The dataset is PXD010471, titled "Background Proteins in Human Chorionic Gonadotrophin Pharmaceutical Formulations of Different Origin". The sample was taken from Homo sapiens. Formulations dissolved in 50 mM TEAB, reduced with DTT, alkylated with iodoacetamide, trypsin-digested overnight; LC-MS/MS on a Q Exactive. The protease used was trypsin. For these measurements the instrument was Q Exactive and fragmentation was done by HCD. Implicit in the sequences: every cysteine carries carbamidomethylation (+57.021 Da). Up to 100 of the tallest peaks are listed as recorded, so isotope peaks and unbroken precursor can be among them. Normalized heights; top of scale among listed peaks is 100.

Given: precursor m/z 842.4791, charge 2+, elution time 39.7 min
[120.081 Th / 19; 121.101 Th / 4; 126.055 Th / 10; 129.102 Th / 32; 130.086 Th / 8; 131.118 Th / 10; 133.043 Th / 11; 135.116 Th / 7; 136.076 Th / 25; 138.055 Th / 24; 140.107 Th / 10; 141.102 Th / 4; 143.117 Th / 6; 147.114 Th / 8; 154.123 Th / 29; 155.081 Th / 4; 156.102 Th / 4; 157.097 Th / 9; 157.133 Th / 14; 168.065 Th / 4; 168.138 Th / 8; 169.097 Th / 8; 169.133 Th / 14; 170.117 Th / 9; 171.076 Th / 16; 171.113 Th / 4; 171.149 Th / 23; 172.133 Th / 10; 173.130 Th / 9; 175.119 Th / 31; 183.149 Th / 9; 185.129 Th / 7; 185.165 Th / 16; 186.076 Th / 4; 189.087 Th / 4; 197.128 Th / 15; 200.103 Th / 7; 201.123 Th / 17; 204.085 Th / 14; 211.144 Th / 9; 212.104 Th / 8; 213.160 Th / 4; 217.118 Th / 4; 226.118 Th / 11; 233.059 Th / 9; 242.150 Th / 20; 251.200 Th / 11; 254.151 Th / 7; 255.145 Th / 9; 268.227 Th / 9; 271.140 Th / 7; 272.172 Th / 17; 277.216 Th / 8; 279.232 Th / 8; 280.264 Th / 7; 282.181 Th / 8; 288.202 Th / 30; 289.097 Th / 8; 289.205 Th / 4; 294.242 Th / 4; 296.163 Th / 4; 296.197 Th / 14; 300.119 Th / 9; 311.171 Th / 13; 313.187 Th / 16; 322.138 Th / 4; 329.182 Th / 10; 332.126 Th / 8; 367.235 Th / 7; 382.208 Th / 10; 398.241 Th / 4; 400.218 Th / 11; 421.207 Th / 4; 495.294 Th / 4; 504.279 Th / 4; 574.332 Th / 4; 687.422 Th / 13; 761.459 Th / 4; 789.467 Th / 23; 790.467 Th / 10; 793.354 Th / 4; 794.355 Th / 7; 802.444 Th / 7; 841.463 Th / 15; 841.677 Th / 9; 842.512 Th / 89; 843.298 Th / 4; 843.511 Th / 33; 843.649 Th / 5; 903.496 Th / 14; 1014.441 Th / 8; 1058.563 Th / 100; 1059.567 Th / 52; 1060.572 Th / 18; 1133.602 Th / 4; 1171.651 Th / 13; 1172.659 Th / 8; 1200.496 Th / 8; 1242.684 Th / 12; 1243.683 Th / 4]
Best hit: LSLQALPGDLSGLFPR
Confidence: probable, 90%
Modifications: none
Intensity explained: 33%
Protein: Vasorin (VASN, Q6EMK4)
Location: 274-289
Specificity: one end was not made by the enzyme
Peak labels:
y1 +R: 175.119
y2 +P: 272.172
y7: 789.467
y10 +PGD: 1058.563
y11 +L: 1171.651
y12 +A: 1242.684
b2 +LS: 201.123
y2-NH3: 255.145
b3-H2O: 296.197
b5-H2O: 495.294
a2: 173.130
int. ALP: 282.181
int. SLQ-H2O: 311.171
int. LQA: 313.187
int. SLQ: 329.182
int. SLQA: 400.218
immonium F: 120.081
y7 M+1: 790.467
y10 M+1: 1059.567
y10 M+2: 1060.572
y11 M+1: 1172.659
y12 M+1: 1243.683